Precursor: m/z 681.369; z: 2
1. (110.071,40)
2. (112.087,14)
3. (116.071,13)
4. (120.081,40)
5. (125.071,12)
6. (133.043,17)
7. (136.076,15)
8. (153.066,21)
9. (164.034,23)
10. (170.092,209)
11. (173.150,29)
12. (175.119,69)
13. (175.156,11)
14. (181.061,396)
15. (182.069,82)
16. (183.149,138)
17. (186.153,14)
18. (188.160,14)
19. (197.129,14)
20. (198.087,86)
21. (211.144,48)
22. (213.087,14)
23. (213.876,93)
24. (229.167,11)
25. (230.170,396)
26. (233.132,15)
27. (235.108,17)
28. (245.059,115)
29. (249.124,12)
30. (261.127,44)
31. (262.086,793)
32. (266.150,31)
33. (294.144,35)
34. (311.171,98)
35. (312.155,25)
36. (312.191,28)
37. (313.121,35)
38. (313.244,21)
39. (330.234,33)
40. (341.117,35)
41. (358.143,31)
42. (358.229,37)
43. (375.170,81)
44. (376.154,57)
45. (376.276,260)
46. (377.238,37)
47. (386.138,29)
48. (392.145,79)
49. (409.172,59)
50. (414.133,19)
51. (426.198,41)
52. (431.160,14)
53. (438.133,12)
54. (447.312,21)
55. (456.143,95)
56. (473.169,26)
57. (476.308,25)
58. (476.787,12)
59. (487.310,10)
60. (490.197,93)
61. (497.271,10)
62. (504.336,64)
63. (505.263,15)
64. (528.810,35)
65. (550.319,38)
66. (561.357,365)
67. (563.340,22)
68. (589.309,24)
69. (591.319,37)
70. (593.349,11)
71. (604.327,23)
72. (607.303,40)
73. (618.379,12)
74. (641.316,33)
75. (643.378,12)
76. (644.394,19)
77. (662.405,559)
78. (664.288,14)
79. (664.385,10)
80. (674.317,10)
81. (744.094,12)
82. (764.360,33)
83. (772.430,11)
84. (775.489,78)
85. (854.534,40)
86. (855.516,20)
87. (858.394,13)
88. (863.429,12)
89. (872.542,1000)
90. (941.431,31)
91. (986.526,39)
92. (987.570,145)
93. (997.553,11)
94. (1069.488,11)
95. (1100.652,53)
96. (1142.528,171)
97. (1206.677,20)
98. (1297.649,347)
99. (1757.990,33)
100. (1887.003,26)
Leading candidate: NM[+15.9949]LDPITGQK[+229.1629] (0.99)
Mods: oxidation on M2 and a TMT 6/10/11-plex tag on K10 | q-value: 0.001 | Source protein: Envoplakin (EVPL, Q92817) | Observed mass: 1360.723 Da
Interpreted peaks:
872.542 → y6
262.086 → b2
662.405 → y4
230.170 → tag ion
561.357 → y3
376.276 → y1
987.570 → y7
183.149 → int(PI-CO)
245.059 → b2-NH3
311.171 → b3-CH4SO
490.197 → b4
198.087 → b2-CH4SO
375.170 → b3
775.489 → y5
504.336 → y2
376.154 → int(M[+15.9949]LD)
1100.652 → y8
211.144 → int(PI)
261.127 → int(M[+15.9949]L)
426.198 → b4-CH4SO
854.534 → y6-H2O
358.143 → b3-NH3
312.191 → int(PIT)
473.169 → b4-NH3
855.516 → y6-NH3
644.394 → y4-H2O
233.132 → int(M[+15.9949]L-CO)
213.087 → int(DP)
487.310 → y2-NH3
497.271 → int(PITGQ)

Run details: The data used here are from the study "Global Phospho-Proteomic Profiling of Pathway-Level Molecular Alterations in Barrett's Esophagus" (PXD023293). Taxon: Homo sapiens. Experimental condition: material: esophageal biopsy; multiplexed: Barrett's esophagus, paired adjacent normal and non-Barrett's control biopsies. Proteolysis was carried out with trypsin. Spectra were acquired on Q Exactive HF-X. The peak lists were processed by MaxQuant, which moves fragments of known charge to their 1+ m/z.